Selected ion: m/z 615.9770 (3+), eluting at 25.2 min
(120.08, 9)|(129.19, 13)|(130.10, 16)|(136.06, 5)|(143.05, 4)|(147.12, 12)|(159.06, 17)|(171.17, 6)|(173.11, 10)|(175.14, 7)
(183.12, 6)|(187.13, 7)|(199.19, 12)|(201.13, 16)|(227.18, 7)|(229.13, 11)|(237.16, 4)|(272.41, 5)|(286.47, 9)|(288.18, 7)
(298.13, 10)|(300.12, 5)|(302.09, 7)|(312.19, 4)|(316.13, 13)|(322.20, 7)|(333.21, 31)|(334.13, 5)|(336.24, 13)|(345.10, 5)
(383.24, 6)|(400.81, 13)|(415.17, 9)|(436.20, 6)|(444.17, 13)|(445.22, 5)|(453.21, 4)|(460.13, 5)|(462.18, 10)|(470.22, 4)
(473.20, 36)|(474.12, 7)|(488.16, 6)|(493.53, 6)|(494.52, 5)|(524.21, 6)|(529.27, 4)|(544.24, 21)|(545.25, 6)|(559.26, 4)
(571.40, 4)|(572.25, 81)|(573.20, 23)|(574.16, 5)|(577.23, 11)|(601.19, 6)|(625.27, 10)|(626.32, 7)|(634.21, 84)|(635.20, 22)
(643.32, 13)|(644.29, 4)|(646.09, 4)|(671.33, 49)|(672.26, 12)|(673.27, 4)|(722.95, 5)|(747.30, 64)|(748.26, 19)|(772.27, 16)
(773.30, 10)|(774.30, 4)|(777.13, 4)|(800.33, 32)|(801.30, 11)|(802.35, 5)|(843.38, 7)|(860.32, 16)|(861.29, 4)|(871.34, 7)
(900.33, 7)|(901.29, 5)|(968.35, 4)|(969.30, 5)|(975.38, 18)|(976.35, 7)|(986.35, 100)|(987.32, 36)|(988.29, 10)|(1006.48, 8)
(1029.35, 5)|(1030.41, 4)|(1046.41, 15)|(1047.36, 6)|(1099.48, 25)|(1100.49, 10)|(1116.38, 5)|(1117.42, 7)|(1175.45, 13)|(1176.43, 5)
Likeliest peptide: RMGQVVEADILGDEWK (99%)
Modifications: none
Calculated mass: 1844.9091 Da
Share of listed intensity explained: 70%
Precursor neutral mass: 1844.909 Da
Order taken from the database: R1-M2
Peaks accounted for: 130.10 (y1-NH3+) | 147.12 (y1+) | 159.06 (imm(W)) | 173.11 (b3++) | 288.18 (b2+) | 316.13 (y2-NH3+) | 333.21 (y2+) | 336.24 (b6++) | 345.10 (b3+) | 400.81 (b7++) | 436.20 (b8++) | 444.17 (y3-H2O+) | 445.22 (y3-H2O+ isotope) | 462.18 (y3+) | 473.20 (b4+) | 474.12 (b4+ isotope) | 488.16 (y8++) | 544.24 (a5+) | 559.26 (y4-H2O+) | 572.25 (b5+) | 573.20 (b5+ isotope) | 577.23 (y4+) | 634.21 (y5+) | 643.32 (a6+) | 671.33 (b6+) | 672.26 (b6+ isotope) | 747.30 (y6+) | 748.26 (y6+ isotope) | 800.33 (b7+) | 801.30 (b7+ isotope) | 860.32 (y7+) | 861.29 (y7+ isotope) | 871.34 (b8+) | 968.35 (b9-H2O+) | 975.38 (y8+) | 976.35 (y8+ isotope) | 986.35 (b9+) | 987.32 (b9+ isotope) | 1046.41 (y9+) | 1047.36 (y9+ isotope) | 1099.48 (b10+) | 1100.49 (b10+ isotope) | 1175.45 (y10+) | 1176.43 (y10+ isotope)

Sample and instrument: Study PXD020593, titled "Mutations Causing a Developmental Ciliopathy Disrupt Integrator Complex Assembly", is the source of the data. Species listed for the study: Drosophila melanogaster and Homo sapiens. The digest was prepared with trypsin. The peptides were measured on Orbitrap Fusion. Fragment masses are of low resolution, good to about 0.5 m/z.